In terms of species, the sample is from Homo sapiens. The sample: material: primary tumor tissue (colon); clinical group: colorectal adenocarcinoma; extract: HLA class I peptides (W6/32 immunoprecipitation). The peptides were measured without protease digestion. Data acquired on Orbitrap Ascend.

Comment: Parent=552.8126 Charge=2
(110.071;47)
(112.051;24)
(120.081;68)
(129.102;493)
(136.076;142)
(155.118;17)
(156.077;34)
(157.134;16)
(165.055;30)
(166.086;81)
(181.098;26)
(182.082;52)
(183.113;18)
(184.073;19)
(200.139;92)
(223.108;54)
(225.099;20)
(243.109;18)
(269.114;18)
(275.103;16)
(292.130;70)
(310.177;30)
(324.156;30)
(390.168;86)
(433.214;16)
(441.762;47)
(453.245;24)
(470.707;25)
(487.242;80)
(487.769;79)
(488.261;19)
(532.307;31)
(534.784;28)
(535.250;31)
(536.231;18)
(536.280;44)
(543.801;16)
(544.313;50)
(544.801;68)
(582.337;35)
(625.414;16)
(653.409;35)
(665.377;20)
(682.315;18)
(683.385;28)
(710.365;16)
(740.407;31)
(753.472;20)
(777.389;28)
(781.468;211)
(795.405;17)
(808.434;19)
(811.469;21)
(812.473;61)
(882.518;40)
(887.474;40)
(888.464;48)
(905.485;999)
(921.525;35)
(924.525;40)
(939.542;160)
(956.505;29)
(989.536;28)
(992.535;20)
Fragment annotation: y1+ +F = 166.086 | y2+ +G = 223.108 | y3+ +T = 324.156 | y7+ = 808.434 | y8+ +P = 905.485 | y8++ = 453.245 | b2+ +AK = 200.139 | b6+ = 653.409 | b7+ +Q = 781.468 | b8+ +T = 882.518 | b8++ = 441.762 | b9+ +G = 939.542 | y8-H2O+ = 887.474 | y8-NH3+ = 888.464 | b2-NH3+ = 183.113 | b9-H2O+ = 921.525 | a6+ = 625.414 | a7+ = 753.472 | precursor-H2O++ = 543.801 | int(PRSLQ) = 582.337 | int(PRSLQT) = 683.385 | Imm-F = 120.081
Proposed peptide: AKPRSLQTGF (very high, 99%)
Molecular formula: C49H81N15O14
Share of listed intensity explained: 52%
Bonds covered: 6 of 9
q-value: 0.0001
Protein match: RNA-binding protein 38 (RBM38, Q9H0Z9)
Location: 113-122
Measured neutral mass: 1103.611 Da
Order not fixed by the main ion series: A1-K2, R4-L6